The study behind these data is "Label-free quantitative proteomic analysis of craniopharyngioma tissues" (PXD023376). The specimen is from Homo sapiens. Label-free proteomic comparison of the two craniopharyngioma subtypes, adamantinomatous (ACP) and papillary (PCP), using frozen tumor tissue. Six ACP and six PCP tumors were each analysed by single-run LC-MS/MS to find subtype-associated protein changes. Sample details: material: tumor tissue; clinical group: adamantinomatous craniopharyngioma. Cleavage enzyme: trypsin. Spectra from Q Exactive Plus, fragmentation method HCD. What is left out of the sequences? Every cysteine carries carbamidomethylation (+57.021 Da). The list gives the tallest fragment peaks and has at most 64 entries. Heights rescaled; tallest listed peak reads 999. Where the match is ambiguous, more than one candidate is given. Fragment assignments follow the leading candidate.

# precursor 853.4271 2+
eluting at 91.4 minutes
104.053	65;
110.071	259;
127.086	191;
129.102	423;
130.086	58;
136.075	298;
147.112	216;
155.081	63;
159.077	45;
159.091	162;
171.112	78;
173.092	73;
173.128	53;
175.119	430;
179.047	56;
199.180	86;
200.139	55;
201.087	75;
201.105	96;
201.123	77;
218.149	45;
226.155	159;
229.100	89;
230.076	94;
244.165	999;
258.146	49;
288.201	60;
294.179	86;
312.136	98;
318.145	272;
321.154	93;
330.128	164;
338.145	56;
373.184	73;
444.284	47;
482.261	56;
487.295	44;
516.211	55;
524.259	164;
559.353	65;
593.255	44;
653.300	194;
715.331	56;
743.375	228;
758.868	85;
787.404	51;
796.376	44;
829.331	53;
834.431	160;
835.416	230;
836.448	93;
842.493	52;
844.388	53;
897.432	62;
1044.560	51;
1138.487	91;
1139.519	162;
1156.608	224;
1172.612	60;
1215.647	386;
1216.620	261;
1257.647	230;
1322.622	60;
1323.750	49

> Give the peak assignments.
{"y(1) +K": 147.112, "y(2) +P": 244.165, "y(4) +TV": 444.284, "y(8)": 842.493, "y(11) +GQE": 1156.608, "y(12) +T": 1257.647, "y(14)++ +PM": 743.375, "b(3) +YGP": 318.145, "y(1)-H2O": 129.102, "y(1)-NH3": 130.086, "y(2)-H2O": 226.155, "imm(M)": 104.053, "imm(Y)": 136.075}

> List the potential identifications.
YGPMTGQEVAEVTVPK 99%

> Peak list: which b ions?
b3.

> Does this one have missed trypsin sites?
No.